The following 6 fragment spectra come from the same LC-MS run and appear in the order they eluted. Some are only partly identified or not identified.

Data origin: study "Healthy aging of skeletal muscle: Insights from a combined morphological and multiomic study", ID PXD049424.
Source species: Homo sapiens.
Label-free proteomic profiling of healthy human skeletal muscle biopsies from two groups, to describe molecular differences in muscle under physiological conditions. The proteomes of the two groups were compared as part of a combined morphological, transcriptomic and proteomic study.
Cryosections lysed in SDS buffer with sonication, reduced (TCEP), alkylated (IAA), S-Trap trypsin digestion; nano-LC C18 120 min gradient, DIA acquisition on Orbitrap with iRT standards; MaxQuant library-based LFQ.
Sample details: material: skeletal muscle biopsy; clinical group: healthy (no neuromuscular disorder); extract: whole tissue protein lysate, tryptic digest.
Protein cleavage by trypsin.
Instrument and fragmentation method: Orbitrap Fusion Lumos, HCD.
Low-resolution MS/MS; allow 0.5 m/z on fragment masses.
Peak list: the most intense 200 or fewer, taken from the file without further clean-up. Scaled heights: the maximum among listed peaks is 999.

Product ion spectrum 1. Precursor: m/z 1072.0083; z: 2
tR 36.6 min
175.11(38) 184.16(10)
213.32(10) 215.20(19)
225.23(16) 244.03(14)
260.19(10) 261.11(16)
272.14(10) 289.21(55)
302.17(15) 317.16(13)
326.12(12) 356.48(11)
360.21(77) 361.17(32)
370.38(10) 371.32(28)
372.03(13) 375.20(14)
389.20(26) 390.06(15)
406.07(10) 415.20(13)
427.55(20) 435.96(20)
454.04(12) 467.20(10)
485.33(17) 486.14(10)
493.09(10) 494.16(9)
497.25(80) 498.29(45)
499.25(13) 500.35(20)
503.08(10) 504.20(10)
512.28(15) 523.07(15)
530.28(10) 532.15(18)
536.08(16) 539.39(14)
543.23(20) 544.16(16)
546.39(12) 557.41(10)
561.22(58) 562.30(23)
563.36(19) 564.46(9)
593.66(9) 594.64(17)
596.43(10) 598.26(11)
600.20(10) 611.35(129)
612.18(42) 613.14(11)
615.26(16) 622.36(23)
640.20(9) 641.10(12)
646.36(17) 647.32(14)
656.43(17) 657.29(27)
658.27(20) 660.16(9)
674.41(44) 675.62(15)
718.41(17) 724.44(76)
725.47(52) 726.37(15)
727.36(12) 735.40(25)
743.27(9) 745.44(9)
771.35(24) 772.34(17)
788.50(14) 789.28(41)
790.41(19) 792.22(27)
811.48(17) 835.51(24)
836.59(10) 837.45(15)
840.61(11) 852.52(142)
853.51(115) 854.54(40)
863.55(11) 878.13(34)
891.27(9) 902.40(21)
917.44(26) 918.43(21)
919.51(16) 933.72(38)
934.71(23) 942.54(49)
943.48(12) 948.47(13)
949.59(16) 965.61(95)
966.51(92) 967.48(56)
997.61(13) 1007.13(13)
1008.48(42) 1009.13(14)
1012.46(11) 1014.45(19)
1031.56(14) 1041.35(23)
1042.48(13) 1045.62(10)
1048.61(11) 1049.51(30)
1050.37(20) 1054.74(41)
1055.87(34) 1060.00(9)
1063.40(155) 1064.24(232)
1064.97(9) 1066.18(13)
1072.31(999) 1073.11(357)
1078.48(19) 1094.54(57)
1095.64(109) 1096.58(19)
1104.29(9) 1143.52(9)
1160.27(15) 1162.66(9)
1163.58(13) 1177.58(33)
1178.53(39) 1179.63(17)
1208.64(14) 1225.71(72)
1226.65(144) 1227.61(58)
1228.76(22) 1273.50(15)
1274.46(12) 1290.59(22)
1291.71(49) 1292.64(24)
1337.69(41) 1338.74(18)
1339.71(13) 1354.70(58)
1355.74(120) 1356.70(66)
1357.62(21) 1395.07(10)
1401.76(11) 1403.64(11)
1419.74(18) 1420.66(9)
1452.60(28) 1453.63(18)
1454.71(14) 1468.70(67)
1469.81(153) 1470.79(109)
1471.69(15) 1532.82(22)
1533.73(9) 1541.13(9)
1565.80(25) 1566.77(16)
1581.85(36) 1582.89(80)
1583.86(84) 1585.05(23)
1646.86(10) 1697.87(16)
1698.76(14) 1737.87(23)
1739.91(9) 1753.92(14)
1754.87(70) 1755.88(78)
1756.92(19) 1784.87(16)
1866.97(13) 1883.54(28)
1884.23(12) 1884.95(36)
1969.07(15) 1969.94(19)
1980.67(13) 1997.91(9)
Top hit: KMEGDLN[+0.9840]EMEIQLNHANR (prob. 90%)
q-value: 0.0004
Peaks accounted for:
  175.11 y1
  260.19 b2
  289.21 y2
  360.21 y3
  371.32 b3-H2O
  389.20 b3
  497.25 y4
  543.23 b5-H2O
  561.22 b5
  562.30 b5 isotope
  611.35 y5
  612.18 y5 isotope
  656.43 b6-H2O
  657.29 b6-NH3
  674.41 b6
  724.44 y6
  735.40 y12^2+
  771.35 b7-H2O
  789.28 b7
  790.41 b7 isotope
  792.22 y13^2+
  835.51 y7-NH3
  836.59 y7-NH3 isotope
  852.52 y7
  878.13 y15^2+
  918.43 b8
  942.54 y16^2+
  965.61 y8
  1031.56 b9-H2O
  1049.51 b9
  1050.37 b9 isotope
  1063.40 precursor-H2O^2+
  1094.54 y9
  1178.53 b10
  1179.63 b10 isotope
  1208.64 y10-NH3
  1225.71 y10
  1291.71 b11
  1292.64 b11 isotope
  1337.69 y11-NH3
  1338.74 y11-NH3 isotope
  1354.70 y11
  1401.76 b12-H2O
  1419.74 b12
  1420.66 b12 isotope
  1469.81 y12
  1470.79 y12 isotope
  1532.82 b13
  1533.73 b13 isotope
  1565.80 y13-NH3
  1566.77 y13-NH3 isotope
  1582.89 y13
  1583.86 y13 isotope
  1646.86 b14
  1697.87 y14
  1698.76 y14 isotope
  1737.87 y15-NH3
  1754.87 y15
  1866.97 y16-NH3
  1969.07 b17
  1969.94 b17 isotope
  1997.91 y17-NH3

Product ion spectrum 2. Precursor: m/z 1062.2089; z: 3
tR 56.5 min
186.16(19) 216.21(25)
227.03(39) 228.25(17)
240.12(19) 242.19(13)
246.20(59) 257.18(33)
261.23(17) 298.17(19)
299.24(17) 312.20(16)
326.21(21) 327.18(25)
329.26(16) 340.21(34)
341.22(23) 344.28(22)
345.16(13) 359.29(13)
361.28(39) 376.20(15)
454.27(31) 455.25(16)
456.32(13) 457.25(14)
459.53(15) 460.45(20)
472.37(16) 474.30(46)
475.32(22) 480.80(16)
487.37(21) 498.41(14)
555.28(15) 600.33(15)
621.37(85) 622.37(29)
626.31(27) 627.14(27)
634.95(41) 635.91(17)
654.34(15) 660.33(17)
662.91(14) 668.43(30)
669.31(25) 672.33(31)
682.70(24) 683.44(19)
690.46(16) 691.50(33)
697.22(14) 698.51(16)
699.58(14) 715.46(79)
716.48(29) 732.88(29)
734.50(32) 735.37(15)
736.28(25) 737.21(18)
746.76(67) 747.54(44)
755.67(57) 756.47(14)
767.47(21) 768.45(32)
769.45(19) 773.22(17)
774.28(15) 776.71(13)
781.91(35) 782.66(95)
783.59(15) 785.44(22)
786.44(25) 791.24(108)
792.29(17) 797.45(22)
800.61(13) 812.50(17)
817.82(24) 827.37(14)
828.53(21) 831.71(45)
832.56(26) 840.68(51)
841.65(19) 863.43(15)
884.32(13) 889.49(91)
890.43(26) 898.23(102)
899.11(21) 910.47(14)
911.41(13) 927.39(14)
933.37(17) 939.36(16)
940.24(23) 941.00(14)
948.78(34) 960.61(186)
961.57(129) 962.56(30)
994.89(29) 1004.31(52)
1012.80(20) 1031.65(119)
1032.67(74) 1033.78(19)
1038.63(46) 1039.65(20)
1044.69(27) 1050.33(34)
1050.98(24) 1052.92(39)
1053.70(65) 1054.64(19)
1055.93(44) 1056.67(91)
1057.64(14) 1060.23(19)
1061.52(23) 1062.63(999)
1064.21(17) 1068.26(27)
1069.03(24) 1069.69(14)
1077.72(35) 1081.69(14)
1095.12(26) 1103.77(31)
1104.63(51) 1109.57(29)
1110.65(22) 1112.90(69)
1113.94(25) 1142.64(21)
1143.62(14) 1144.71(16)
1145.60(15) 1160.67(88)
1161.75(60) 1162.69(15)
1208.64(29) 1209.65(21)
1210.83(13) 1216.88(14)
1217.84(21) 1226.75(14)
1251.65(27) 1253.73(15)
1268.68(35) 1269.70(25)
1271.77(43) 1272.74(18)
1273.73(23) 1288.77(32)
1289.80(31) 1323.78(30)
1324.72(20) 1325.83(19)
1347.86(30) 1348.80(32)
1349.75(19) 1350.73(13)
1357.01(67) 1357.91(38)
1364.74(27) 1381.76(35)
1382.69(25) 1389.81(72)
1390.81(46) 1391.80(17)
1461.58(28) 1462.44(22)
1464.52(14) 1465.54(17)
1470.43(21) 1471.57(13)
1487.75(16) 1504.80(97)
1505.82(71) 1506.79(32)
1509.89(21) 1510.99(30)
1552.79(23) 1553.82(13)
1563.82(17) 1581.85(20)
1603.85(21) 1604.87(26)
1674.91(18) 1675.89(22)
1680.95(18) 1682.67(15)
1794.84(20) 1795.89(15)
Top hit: QGASKPSRPTEEIQ[+0.9840]AVDTQEAPEIFLDVK (prob. 40%); alternatively QGASKPSRPTEEIQAVDTQ[+0.9840]EAPEIFLDVK (prob. 35%)
Positional isomers that this scan does not fully resolve.
Peaks accounted for for the first candidate:
  186.16 b2
  240.12 b3-NH3
  246.20 y2
  257.18 b3
  326.21 b4-H2O
  327.18 b4-NH3
  361.28 y3
  454.27 b5-H2O
  457.25 y4-NH3
  472.37 b5
  474.30 y4
  621.37 y5
  622.37 y5 isotope
  634.95 b12^2+
  691.50 b13^2+
  734.50 y6
  735.37 y6 isotope
  755.67 b14^2+
  782.66 b15-H2O^2+
  791.24 b15^2+
  812.50 b8
  863.43 y7
  889.49 b17-H2O^2+
  898.23 b17^2+
  960.61 y8
  961.57 y8 isotope
  1031.65 y9
  1032.67 y9 isotope
  1077.72 b20^2+
  1112.90 b21^2+
  1142.64 y10-H2O
  1143.62 y10-H2O isotope
  1160.67 y10
  1251.65 b12-NH3
  1268.68 b12
  1269.70 b12 isotope
  1288.77 y11
  1289.80 y11 isotope
  1357.01 y24^2+
  1364.74 b13-NH3
  1381.76 b13
  1382.69 b13 isotope
  1389.81 y12
  1390.81 y12 isotope
  1470.43 b27^2+
  1487.75 y13-NH3
  1504.80 y13
  1505.82 y13 isotope
  1563.82 b15-H2O
  1581.85 b15
  1603.85 y14
  1604.87 y14 isotope
  1674.91 y15
  1675.89 y15 isotope
  1680.95 b16

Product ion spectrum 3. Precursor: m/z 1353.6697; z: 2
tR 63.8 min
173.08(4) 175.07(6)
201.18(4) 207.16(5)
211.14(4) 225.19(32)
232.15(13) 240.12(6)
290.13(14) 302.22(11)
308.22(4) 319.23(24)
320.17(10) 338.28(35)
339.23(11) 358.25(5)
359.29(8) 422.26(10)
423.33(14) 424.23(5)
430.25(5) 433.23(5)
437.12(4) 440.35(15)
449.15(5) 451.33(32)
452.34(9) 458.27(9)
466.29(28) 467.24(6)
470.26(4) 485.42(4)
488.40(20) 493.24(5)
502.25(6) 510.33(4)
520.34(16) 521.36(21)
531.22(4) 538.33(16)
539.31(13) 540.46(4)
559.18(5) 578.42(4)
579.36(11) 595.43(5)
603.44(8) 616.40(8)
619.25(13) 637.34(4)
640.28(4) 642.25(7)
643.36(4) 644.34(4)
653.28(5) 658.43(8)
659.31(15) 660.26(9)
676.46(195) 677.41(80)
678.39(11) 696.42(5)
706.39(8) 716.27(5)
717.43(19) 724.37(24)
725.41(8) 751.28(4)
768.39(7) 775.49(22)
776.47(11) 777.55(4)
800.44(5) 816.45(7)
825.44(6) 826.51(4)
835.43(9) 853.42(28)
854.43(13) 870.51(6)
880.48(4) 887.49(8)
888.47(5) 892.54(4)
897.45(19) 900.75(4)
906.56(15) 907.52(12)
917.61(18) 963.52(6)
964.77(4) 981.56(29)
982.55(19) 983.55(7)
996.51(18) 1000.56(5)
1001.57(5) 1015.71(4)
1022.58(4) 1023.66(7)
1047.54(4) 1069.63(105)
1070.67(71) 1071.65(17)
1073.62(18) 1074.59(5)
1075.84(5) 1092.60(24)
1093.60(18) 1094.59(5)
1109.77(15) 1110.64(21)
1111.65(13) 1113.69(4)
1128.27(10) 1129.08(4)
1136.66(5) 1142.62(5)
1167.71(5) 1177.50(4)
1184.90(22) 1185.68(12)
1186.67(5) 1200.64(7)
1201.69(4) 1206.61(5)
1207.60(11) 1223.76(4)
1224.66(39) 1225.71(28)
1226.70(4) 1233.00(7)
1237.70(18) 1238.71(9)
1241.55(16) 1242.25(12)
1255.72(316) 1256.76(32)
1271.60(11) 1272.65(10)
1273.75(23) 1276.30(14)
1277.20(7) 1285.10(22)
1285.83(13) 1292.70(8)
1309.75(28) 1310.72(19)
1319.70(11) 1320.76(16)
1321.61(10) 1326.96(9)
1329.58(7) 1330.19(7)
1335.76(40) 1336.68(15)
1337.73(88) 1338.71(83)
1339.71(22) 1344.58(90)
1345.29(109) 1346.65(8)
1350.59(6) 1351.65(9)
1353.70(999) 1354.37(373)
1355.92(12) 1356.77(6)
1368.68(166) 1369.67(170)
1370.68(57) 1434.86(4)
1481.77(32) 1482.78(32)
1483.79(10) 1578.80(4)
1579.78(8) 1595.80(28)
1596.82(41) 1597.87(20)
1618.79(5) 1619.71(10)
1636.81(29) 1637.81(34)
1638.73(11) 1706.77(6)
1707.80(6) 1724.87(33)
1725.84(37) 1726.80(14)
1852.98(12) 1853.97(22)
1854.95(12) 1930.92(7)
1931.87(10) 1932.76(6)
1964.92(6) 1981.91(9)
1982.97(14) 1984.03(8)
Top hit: HSLLSGEEKEN[+0.9840]LPSDYMVPIFSGR (prob. 45%); alternatively HSLLSGEEKENLPSDYMVPIFSGR picked at isotope +1 (prob. 45%)
A deamidated peptide is hard to tell from a heavier isotope of the unmodified one.
Peaks accounted for for the first candidate:
  175.07 y1
  225.19 b2
  232.15 y2
  302.22 y3-NH3
  319.23 y3
  338.28 b3
  423.33 a4
  451.33 b4
  452.34 b4 isotope
  466.29 y4
  467.24 y4 isotope
  520.34 b5-H2O
  538.33 b5
  579.36 y5
  658.43 y6-H2O
  676.46 y6
  677.41 y6 isotope
  706.39 b7-H2O
  724.37 b7
  725.41 b7 isotope
  775.49 y7
  776.47 y7 isotope
  825.44 a8
  835.43 b8-H2O
  853.42 b8
  854.43 b8 isotope
  906.56 y8
  981.56 b9
  982.55 b9 isotope
  1069.63 y9
  1070.67 y9 isotope
  1092.60 b10-H2O
  1110.64 b10
  1111.65 b10 isotope
  1207.60 b11-H2O
  1271.60 y11
  1272.65 y11 isotope
  1320.76 b12-H2O
  1321.61 b12-H2O isotope
  1338.71 b12
  1339.71 b12 isotope
  1344.58 precursor-H2O^2+
  1351.65 y12-NH3
  1368.68 y12
  1369.67 y12 isotope
  1481.77 y13
  1482.78 y13 isotope
  1579.78 y14-NH3
  1596.82 y14
  1597.87 y14 isotope
  1619.71 b15-H2O
  1637.81 b15
  1638.73 b15 isotope
  1725.84 y15
  1726.80 y15 isotope
  1853.97 y16
  1854.95 y16 isotope
  1931.87 b17
  1932.76 b17 isotope
  1982.97 y17
  1984.03 y17 isotope

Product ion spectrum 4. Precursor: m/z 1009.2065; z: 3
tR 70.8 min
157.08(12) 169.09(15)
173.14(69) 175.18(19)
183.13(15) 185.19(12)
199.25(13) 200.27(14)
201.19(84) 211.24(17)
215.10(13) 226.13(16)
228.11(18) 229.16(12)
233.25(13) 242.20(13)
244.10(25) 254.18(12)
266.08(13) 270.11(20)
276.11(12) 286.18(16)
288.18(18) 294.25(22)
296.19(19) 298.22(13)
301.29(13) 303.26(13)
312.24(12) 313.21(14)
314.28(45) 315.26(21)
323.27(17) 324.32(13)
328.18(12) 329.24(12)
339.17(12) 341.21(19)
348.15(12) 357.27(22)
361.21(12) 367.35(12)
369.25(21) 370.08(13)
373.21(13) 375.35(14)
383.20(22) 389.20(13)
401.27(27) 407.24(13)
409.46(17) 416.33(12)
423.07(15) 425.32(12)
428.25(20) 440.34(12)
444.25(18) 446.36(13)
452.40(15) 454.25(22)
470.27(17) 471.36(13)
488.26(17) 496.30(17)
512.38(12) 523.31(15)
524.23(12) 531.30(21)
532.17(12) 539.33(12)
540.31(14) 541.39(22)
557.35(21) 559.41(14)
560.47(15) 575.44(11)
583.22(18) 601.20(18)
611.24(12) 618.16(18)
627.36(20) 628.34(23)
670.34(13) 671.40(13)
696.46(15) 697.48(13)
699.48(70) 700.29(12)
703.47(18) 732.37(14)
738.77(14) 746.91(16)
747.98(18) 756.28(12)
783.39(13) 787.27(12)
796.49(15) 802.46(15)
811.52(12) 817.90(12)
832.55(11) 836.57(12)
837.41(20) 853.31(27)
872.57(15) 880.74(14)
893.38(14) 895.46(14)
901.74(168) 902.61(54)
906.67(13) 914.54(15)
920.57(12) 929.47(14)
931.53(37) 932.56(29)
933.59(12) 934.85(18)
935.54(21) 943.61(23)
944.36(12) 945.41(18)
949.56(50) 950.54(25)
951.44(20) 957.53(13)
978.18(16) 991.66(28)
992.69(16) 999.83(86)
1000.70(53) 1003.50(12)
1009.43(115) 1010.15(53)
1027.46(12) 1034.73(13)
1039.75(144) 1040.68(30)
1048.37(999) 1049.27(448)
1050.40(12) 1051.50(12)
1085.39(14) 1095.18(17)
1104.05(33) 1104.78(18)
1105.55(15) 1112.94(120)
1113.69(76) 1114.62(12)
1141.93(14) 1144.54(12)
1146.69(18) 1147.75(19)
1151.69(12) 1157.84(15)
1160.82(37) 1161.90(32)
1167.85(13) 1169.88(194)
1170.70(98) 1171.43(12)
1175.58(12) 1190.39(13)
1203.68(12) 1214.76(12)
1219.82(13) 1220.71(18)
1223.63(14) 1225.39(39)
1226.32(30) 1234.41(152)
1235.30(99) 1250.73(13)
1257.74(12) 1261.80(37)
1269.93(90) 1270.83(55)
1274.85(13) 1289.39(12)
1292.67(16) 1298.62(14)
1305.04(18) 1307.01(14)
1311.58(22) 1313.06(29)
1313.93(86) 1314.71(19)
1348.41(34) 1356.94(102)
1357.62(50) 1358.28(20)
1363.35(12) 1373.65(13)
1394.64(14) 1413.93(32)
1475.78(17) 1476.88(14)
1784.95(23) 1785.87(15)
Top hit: SLLSSAENEPPVPLVSNWRPPQPINNR[+14.0157] (prob. 65%); alternatively SLLSSAENEPPVPLVSNWR[+14.0157]PPQPINNR (prob. 10%)
Positional isomers that this scan does not fully resolve.
Peaks accounted for for the first candidate:
  173.14 a2
  201.19 b2
  314.28 b3
  383.20 b4-H2O
  401.27 b4
  541.39 b6-H2O
  627.36 y5
  853.31 y14^2+
  901.74 y15^2+
  949.56 y8
  950.54 y8 isotope
  999.83 y17^2+
  1048.37 y18^2+
  1112.94 y19^2+
  1160.82 y20-H2O^2+
  1169.88 y20^2+
  1234.41 y21^2+
  1269.93 y22^2+
  1356.94 y24^2+

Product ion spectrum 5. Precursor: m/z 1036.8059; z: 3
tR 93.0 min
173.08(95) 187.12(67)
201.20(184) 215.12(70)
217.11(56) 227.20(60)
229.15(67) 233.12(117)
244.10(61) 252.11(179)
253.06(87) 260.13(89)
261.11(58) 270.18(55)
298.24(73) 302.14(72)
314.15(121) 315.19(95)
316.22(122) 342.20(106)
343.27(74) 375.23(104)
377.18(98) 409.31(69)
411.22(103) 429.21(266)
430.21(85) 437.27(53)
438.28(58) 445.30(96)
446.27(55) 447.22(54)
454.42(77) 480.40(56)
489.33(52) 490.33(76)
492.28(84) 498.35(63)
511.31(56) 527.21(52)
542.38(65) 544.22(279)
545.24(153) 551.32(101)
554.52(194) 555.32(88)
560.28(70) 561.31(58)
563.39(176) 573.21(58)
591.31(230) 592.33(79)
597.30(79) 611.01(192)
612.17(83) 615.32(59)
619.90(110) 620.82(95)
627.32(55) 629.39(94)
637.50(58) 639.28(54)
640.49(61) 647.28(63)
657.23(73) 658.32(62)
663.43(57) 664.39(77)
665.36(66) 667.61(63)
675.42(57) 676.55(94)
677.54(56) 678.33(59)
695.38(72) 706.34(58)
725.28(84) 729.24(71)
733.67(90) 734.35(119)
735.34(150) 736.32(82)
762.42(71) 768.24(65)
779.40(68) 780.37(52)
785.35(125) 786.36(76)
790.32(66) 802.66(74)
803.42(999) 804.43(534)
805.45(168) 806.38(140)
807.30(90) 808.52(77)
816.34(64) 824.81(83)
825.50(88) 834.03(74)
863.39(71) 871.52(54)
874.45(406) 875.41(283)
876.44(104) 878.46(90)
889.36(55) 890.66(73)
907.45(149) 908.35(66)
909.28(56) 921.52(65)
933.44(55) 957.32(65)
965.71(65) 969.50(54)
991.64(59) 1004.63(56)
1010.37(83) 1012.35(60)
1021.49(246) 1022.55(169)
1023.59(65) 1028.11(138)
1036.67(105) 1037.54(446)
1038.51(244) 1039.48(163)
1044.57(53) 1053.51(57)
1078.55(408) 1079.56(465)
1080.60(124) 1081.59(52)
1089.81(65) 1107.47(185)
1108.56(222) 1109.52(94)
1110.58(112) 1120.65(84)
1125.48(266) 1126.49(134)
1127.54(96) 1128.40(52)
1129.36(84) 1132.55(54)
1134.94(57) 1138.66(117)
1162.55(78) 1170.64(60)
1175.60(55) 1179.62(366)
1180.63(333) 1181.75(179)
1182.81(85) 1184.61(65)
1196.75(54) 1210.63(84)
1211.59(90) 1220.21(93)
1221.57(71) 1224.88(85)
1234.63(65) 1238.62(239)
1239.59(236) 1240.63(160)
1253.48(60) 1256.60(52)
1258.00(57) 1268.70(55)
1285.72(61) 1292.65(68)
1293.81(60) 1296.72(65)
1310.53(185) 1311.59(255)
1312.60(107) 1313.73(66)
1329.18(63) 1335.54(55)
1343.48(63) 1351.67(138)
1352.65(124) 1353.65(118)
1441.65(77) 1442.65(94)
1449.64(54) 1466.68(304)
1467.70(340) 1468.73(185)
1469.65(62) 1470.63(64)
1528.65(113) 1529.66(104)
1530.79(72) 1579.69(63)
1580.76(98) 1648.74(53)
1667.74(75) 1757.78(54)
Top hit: YRGDQDATMSILDISMMTGFAPDTDDLK picked at isotope +1 (prob. 80%); alternatively YRGDQ[+0.9840]DATMSILDISMMTGFAPDTDDLK (prob. 5%)
A deamidated peptide is hard to tell from a heavier isotope of the unmodified one.
Peaks accounted for for the first candidate:
  260.13 y2
  375.23 y3
  377.18 b3
  490.33 y4
  492.28 b4
  563.39 b10^2+
  591.31 y5
  619.90 b11^2+
  676.55 b12^2+
  706.34 y6
  735.34 b6
  736.32 b6 isotope
  803.42 y7
  804.43 y7 isotope
  834.03 b15^2+
  874.45 y8
  875.41 y8 isotope
  907.45 b8
  908.35 b8 isotope
  1021.49 y9
  1022.55 y9 isotope
  1078.55 y10
  1107.47 b10-H2O
  1108.56 b20-H2O^2+ or b10-NH3
  1125.48 b10
  1126.49 b10 isotope
  1162.55 y11-NH3
  1179.62 y11
  1180.63 y11 isotope
  1210.63 a11
  1221.57 b11-NH3
  1238.62 b11
  1292.65 y12-H2O
  1293.81 y12-H2O isotope
  1310.53 y12
  1351.67 b12
  1352.65 b12 isotope
  1441.65 y13
  1449.64 b13-NH3
  1466.68 b13
  1467.70 b13 isotope
  1528.65 y14
  1529.66 y14 isotope
  1579.69 b14

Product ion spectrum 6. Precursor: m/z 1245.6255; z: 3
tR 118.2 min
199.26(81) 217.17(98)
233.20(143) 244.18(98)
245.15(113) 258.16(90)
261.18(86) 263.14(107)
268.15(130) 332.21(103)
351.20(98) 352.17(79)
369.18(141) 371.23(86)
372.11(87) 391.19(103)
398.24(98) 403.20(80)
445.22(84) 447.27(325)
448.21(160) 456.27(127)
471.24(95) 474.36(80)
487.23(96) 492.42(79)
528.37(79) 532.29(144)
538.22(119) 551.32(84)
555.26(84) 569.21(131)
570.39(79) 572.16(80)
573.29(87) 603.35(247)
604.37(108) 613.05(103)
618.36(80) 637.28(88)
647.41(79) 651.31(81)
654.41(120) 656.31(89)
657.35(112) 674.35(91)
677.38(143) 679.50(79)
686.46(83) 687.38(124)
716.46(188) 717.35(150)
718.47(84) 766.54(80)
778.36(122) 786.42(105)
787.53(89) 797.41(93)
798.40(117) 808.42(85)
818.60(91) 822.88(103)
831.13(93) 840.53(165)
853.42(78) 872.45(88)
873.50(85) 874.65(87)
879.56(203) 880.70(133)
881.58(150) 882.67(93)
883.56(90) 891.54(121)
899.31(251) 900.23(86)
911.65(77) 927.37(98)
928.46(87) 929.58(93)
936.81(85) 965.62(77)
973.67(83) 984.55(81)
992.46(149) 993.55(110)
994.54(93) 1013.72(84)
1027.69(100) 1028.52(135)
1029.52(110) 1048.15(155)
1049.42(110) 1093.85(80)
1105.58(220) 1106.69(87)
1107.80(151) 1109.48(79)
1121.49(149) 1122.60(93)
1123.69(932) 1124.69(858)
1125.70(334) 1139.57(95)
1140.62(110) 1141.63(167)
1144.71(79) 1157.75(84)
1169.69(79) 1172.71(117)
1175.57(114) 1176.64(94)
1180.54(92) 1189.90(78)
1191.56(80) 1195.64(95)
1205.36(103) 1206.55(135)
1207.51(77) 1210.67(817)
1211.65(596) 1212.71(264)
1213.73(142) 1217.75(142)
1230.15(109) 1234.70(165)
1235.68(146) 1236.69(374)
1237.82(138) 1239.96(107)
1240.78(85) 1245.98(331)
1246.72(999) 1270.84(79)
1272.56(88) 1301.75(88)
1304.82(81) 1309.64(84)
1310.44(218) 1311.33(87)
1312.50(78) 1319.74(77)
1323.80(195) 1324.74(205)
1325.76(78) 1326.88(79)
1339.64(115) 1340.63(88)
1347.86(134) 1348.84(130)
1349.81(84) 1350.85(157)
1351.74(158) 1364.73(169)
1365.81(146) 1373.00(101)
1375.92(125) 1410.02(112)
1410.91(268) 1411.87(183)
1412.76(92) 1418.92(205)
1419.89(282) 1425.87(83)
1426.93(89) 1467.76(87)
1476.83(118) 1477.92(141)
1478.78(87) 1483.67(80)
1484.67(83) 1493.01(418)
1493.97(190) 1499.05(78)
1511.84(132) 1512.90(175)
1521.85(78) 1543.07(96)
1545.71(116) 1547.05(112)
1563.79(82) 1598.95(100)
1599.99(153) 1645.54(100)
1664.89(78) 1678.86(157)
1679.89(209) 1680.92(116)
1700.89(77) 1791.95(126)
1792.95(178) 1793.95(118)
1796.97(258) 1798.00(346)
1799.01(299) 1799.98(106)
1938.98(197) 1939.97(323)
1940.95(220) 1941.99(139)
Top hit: LFDQFFGEHLLESDLFPTSTSLSPFYLRPPSF (prob. 98%)
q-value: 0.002
Peaks accounted for:
  233.20 a2
  261.18 b2
  332.21 y3-H2O
  447.27 y4
  487.23 b4-NH3
  603.35 y5
  604.37 y5 isotope
  651.31 b5
  716.46 y6
  798.40 b6
  879.56 y7
  880.70 y7 isotope
  984.55 b8
  1105.58 y9-H2O
  1106.69 y9-H2O isotope
  1121.49 b9
  1122.60 b9 isotope
  1123.69 y9
  1210.67 y10
  1211.65 y10 isotope
  1234.70 b10
  1235.68 b10 isotope
  1323.80 y11
  1419.89 b25-H2O^2+
  1476.83 b12
  1511.84 y13
  1543.07 y27^2+
  1563.79 b13
  1598.95 y14
  1678.86 b14
  1791.95 b15
  1796.97 y16
  1798.00 y16 isotope
  1938.98 b16